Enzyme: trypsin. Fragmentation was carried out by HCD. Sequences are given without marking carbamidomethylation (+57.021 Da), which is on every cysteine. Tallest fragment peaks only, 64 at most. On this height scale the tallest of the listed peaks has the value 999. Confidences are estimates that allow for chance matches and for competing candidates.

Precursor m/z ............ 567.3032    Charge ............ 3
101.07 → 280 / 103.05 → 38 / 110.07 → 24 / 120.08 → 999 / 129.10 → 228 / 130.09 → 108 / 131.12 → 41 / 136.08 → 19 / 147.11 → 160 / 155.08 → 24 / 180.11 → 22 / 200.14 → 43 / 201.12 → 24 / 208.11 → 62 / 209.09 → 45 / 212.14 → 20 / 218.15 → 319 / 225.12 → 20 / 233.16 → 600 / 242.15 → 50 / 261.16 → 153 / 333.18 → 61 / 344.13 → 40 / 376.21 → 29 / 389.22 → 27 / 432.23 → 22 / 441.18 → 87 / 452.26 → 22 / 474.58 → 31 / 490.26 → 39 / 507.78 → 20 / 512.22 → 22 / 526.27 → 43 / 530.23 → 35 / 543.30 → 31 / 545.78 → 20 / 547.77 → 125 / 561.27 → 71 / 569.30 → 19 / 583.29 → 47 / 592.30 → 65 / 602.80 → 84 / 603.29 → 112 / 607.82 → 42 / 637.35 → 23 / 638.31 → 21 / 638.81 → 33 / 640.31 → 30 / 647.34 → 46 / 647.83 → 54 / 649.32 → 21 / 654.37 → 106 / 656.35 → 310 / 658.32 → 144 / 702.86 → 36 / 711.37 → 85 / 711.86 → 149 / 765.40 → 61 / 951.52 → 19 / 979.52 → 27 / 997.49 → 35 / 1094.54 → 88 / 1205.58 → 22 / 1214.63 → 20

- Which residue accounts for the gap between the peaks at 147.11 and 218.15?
  Measured gap 71.04 versus residue mass 71.04: a match to alanine (A).

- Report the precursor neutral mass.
  Using (m/z − 1.00728) × 3, the mass is 1698.888 Da.

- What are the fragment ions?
  y1 (147.11), y2 (218.15), y3 (333.18), y5 (561.27), y6 (658.32), y11 (1214.63), y11^2 (607.82), y12^2 (656.35), b2 (261.16), b3 (389.22), y1-H2O (129.10), y1-NH3 (130.09), y2-H2O (200.14), y2-NH3 (201.12), y6-H2O (640.31), y12-H2O^2 (647.34), y12-NH3^2 (647.83), y13-H2O^2 (711.37), y13-NH3^2 (711.86), a2 (233.16), int PG (155.08), int LQ (242.15), int PMD (344.13), int PPMD (441.18), int PPMDA (512.22), int PGSQR (526.27), int PGSQRK (654.37), Imm-Q (101.07), Imm-F (120.08)

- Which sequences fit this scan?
  FLQPGSQRKPPMDAK
Est. probability: 0.99
Lower-ranked matches: none

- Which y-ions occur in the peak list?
  y1, y2, y3, y5, y6, y11 and y12.